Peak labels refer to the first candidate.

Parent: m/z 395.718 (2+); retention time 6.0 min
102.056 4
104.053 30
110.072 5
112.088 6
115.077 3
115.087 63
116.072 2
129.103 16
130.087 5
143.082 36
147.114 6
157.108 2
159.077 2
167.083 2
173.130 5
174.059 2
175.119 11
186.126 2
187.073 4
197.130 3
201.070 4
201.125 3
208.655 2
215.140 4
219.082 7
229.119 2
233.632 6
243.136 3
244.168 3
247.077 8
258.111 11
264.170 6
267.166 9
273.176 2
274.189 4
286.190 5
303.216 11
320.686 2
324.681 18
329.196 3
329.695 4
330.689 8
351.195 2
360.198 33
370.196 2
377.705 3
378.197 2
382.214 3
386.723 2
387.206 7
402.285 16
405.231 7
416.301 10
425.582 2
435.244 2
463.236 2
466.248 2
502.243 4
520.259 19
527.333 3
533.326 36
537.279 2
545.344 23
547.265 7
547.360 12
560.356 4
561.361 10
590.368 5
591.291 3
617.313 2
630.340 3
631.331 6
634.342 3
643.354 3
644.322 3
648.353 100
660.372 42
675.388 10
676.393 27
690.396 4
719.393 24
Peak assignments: 147.114 -> y1 +K, 303.216 -> y2 +R, 402.285 -> y3 +V, 533.326 -> y4 +M, 267.166 -> y4²⁺, 648.353 -> y5 +D, 324.681 -> y5²⁺, 719.393 -> y6 +A, 360.198 -> y6²⁺, 143.082 -> b2 +AA, 258.111 -> b3 +D, 644.322 -> b6 +MVR, 129.103 -> y1-H2O, 130.087 -> y1-NH3, 286.190 -> y2-NH3, 630.340 -> y5-H2O, 631.331 -> y5-NH3, 351.195 -> y6-H2O²⁺, 115.087 -> a2, 387.206 -> parent-NH3²⁺, 159.077 -> int AD-CO, 187.073 -> int AD, 219.082 -> int DM-CO, 247.077 -> int DM, 104.053 -> imm. M, 112.088 -> imm. R-NH3
Call: AADMVRK (confidence 99%)
Modifications: none
Chemical formula: C32H59N11O10S
Matched intensity: 60%
Backbone bonds with an ion: 6 of 6
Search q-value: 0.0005
From protein: Glutaredoxin (DEACI_2470, A0A8S0WZ48)
Location: 40-46
Neutral mass: 789.421 Da
Cleavage: one end was not made by the enzyme

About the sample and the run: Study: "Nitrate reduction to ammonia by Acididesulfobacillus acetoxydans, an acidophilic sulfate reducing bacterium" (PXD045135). This one is from Acididesulfobacillus acetoxydans. Experimental condition: strain: DSM 29876; material: cells; medium: anoxic basal medium with glycerol and yeast extract; time: mid-exponential phase; treatment: sulfate as electron acceptor (20 mM sulfate). The digesting enzyme was trypsin. These are HCD spectra acquired on Orbitrap Exploris 480.